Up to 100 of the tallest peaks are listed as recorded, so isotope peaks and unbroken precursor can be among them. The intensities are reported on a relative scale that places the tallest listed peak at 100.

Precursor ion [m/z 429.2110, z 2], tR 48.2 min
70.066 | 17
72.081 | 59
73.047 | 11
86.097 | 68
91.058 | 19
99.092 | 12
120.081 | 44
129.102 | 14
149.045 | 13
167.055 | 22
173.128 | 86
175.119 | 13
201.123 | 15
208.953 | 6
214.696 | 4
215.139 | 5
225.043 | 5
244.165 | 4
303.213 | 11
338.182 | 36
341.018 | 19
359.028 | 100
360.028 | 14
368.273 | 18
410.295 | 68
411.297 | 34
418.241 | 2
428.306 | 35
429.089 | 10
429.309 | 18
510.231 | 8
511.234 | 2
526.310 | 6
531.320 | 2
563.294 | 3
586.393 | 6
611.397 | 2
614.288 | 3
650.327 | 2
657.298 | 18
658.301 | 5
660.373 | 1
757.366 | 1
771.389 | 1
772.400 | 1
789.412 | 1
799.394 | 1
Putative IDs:
* SLFGDYR	95%
PTMs: none | Formula: C39H56N10O12 | Calculated monoisotopic mass: 856.4079 Da | Precursor error: -0.5 ppm | Share of listed intensity explained: 35% | Bonds covered: 4 of 6 | Source protein: UPF0488 protein C8orf33 homolog (Q3U6N9) | Precursor neutral mass: 856.407 Da
Marked peaks: 86.097 (imm(L/I)) | 120.081 (imm(F)) | 173.128 (a2) | 175.119 (y1) | 201.123 (b2) | 338.182 (y2) | 510.231 (y4) | 511.234 (y4 iso1) | 657.298 (y5) | 658.301 (y5 iso1)

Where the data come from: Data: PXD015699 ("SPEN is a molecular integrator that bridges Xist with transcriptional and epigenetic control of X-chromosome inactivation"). This sample is of Mus musculus origin. Sample details: material: nuclear extract; extract: GFP-trap immunoprecipitate. Peptides were generated by digestion with trypsin. Fragmentation: HCD; instrument: Q Exactive HF-X.